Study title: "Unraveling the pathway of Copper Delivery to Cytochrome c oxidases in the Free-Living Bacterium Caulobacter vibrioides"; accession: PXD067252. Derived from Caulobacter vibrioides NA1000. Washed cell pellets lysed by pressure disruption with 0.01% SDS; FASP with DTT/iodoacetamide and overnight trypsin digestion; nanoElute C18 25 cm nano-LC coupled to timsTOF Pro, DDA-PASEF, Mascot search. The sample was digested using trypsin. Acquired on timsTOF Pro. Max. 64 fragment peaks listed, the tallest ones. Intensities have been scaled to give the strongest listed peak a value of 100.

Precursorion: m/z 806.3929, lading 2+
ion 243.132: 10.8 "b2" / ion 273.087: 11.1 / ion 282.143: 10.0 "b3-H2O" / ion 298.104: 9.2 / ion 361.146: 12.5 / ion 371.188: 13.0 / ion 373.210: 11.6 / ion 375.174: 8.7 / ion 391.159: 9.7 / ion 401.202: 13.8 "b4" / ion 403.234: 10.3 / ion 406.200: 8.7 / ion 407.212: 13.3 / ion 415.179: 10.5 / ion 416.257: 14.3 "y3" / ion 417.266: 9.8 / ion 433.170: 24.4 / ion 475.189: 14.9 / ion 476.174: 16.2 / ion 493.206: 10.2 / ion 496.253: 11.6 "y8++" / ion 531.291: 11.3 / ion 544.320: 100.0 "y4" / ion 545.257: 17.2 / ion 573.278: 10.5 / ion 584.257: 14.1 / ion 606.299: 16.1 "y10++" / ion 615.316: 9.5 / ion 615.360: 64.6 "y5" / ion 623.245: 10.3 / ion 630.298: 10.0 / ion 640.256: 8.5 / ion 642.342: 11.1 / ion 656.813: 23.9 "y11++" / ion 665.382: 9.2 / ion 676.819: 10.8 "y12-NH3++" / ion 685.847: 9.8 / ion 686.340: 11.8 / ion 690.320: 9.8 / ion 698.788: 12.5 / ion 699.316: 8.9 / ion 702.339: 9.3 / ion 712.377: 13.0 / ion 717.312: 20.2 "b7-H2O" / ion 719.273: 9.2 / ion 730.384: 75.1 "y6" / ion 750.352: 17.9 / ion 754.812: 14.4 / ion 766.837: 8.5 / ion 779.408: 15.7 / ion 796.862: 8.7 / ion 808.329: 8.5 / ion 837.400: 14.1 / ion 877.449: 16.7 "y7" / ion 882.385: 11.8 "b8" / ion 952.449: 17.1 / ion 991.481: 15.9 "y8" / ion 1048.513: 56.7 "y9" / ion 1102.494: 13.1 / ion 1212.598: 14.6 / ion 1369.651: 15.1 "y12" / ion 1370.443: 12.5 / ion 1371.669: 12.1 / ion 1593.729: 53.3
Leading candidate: IEGTYGNFN[+0.9840]AQQLR
P(correct): 98%
Modified residues: deamidation on N9 | Formula: C70H106N20O24 | Precursor error: +1.5 ppm | Share of listed intensity explained: 45% | Bonds covered: 10 of 13 | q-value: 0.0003 | Protein match: TonB-dependent receptor (CCNA_01042, A0A0H3C705) | Precursor neutral mass: 1610.771 Da | Order not fixed by the main ion series: I1-E2, Q12-R14